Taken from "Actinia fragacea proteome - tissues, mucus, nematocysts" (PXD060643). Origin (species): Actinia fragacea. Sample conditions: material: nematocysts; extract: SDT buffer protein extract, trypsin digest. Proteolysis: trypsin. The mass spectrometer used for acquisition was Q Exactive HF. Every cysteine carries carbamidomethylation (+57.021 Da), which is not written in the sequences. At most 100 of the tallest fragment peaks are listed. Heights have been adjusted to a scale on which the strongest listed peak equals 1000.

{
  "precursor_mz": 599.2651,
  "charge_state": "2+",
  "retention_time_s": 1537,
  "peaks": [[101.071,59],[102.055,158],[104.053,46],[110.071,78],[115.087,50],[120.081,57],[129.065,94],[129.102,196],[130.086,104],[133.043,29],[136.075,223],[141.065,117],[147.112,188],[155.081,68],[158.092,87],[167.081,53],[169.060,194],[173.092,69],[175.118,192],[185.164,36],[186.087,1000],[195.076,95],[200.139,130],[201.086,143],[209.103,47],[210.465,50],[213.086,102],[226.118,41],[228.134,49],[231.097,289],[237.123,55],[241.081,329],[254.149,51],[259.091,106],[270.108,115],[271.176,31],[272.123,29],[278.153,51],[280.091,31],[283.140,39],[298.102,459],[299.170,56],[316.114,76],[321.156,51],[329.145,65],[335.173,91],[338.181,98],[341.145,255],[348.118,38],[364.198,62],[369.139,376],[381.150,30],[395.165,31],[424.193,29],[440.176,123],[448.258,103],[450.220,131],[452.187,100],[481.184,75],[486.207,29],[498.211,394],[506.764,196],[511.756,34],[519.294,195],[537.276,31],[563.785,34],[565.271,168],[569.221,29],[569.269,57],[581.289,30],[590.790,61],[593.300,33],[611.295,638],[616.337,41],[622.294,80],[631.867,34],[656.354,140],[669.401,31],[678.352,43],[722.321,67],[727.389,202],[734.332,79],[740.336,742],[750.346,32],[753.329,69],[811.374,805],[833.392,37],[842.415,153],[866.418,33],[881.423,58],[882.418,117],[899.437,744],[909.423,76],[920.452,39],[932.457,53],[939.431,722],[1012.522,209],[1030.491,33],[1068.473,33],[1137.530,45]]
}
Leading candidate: EEGAAEICYR
Confidence: 99%
Other contenders: none found
Modifications: only the fixed ones | Elemental formula: C49H76N14O19S | Theoretical neutral mass: 1196.5132 Da | Mass error: +2.1 ppm | Protein: Deoxynucleoside triphosphate triphosphohydrolase SAMHD1-like (LOC116299487, A0A6P8I7M4) | Neutral mass: 1196.516 Da | Residues the ladder does not order: none
Ion assignments:
101.07 → int. GA-28
102.06 → a1
129.07 → int. GA
133.04 → imm C(cam)
136.08 → imm Y
158.09 → y1-17
173.09 → int. AE-28
175.12 → y1
201.09 → int. AE
231.10 → a2
241.08 → b2-18
259.09 → b2
272.12 → int. AAE
298.10 → b3-18
316.11 → b3
321.16 → y2-17
329.15 → int. EGAA
338.18 → y2
369.14 → b4-18
440.18 → b5-18
481.18 → y3-17
498.21 → y3
569.22 → b6-18
611.30 → y4
722.32 → y5-18
740.34 → y5
811.37 → y6
882.42 → y7
939.43 → y8
1068.47 → y9